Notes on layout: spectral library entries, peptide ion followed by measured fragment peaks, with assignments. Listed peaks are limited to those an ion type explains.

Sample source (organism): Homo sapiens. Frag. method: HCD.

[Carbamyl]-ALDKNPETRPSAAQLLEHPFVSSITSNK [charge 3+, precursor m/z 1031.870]
129.102 / 81 <y1-H2O>
147.113 / 28 <y1>
228.134 / 13 <b2>
244.130 / 26 <y2-NH3>
245.129 / 8 <int. PF>
261.156 / 31 <y2>
267.109 / 11 <int. EH>
348.187 / 33 <y3>
431.227 / 10 <y4-H2O>
449.235 / 32 <y4>
518.262 / 9 <int. PFVSS>
540.290 / 9 <y10 2+>
585.296 / 16 <b5>
599.815 / 11 <y11-H2O 2+>
608.819 / 13 <y11 2+>
736.383 / 23 <y7>
761.883 / 9 <b14 2+>
818.425 / 10 <b15 2+>
835.451 / 16 <y8>
939.484 / 13 <b17 2+>
982.517 / 12 <y9>
1008.023 / 24 <b18 2+>
1026.193 / 12 <prec-NH3 3+>
1062.543 / 10 <y10-NH3>
1068.552 / 9 <b9>
1079.572 / 100 <y10>
1198.616 / 11 <y11-H2O>
1216.624 / 18 <y11>
1246.145 / 9 <y23-H2O 2+>
1255.156 / 21 <y23 2+>
1345.668 / 11 <y12>
1364.694 / 11 <b25-H2O 2+>
1522.753 / 9 <b14>
1860.926 / 9 <b17-NH3>
1877.961 / 12 <b17>
How sure: 99%

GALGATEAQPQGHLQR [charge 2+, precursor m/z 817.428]
175.120 / 6 <y1>
212.104 / 1 <int. GAT-H2O>
230.115 / 2 <int. GAT>
231.098 / 2 <int. TE>
242.151 / 3 <b3>
299.173 / 5 <b4>
302.137 / 1 <int. ATE>
303.180 / 6 <y2>
342.215 / 7 <a5>
343.199 / 1 <int. LGAT>
370.209 / 6 <b5>
416.263 / 7 <y3>
430.197 / 4 <int. TEAQ>
453.247 / 3 <b6-H2O>
471.258 / 4 <b6>
517.782 / 2 <y9 2+>
553.324 / 5 <y4>
600.301 / 3 <b7>
610.344 / 11 <y5>
632.825 / 8 <y11 2+>
653.330 / 8 <b8-H2O>
671.339 / 6 <b8>
696.854 / 9 <y13 2+>
738.402 / 1 <y6>
744.390 / 1 <y14-H2O 2+>
744.889 / 1 <y14-NH3 2+>
753.401 / 7 <y14 2+>
781.386 / 7 <b9-H2O>
799.398 / 7 <b9>
808.425 / 7 <prec-H2O 2+>
835.455 / 100 <y7>
946.489 / 6 <y8-NH3>
963.513 / 21 <y8>
1017.531 / 3 <y9-NH3>
1034.552 / 30 <y9>
1163.595 / 14 <y10>
1264.644 / 20 <y11>
1335.693 / 4 <y12>
1392.706 / 6 <y13>
How sure: 99%